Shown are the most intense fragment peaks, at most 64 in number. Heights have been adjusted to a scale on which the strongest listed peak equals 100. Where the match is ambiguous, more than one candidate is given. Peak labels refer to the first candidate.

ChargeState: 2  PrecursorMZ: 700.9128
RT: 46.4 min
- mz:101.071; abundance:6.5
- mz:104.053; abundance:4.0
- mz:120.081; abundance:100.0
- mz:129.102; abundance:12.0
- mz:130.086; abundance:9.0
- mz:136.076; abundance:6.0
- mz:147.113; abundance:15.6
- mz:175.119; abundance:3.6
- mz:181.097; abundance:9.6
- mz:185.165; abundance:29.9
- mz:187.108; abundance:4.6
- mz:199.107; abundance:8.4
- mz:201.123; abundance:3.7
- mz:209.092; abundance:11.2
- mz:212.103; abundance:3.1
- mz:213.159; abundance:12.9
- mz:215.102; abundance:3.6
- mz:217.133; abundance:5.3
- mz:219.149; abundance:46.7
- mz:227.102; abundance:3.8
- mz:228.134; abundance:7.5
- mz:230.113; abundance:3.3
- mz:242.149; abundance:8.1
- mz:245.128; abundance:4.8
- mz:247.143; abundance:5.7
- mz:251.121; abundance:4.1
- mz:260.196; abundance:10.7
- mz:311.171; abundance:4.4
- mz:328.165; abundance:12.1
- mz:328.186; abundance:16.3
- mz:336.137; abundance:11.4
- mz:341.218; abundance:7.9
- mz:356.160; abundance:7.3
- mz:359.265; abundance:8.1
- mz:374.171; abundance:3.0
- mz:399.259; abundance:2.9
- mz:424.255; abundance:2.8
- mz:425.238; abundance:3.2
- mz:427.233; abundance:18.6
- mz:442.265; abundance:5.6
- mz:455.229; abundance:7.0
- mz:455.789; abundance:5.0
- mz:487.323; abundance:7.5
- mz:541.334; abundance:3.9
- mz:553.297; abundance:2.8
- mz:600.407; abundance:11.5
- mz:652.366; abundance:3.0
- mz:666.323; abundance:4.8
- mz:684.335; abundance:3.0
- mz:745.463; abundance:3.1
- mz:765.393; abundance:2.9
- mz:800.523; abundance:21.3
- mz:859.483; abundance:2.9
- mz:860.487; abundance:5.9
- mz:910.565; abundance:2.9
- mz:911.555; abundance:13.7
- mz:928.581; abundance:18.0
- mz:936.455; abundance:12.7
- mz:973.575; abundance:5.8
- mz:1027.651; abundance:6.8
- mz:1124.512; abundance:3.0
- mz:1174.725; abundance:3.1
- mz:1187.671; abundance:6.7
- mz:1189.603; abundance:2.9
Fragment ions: {"y1": 147.11, "y2": 260.20, "y3": 359.27, "y4": 487.32, "y5": 600.41, "y7": 800.52, "y8": 928.58, "y9": 1027.65, "y10": 1174.73, "b2": 227.10, "b3": 374.17, "y1-H2O": 129.10, "y1-NH3": 130.09, "y8-H2O": 910.57, "y8-NH3": 911.56, "y8-H2O++": 455.79, "b2-H2O": 209.09, "b3-H2O": 356.16, "b4-H2O": 455.23, "b6-H2O": 684.34, "a2": 199.11, "VL-CO internal": 185.17, "TV internal": 201.12, "QT-H2O internal": 212.10, "VL internal": 213.16, "PF-CO internal": 217.13, "FV-CO internal": 219.15, "VQ internal": 228.13, "QT internal": 230.11, "LQ internal": 242.15, "PF internal": 245.13, "FV internal": 247.14, "VLQ internal": 341.22, "QTVL internal": 442.27, "imm. Q": 101.07, "imm. F": 120.08}
Peptide matches:
1. EPFVQTVLQVLK (secure, 99%)
Precursor error: +2.5 ppm; Intensity explained: 72%; Bond coverage: 9 of 11; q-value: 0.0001; Source protein: Succinyl-diaminopimelate desuccinylase (COPRO5265_1515, B5Y693); Protein positions: 364-375; Taxon: Coprothermobacter proteolyticus; Precursor neutral mass: 1399.811 Da; Residues the ladder does not order: E1-P2, T6-V7

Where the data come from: Experimental condition: organism: SEM1b microbial consortium (Ruminiclostridium thermocellum, Coprothermobacter proteolyticus, Methanothermobacter thermautotrophicus and others); material: cells from culture; medium: spruce cellulose medium; time: 18 h. Digested with trypsin. The spectra come from Q Exactive, and fragmentation was by HCD.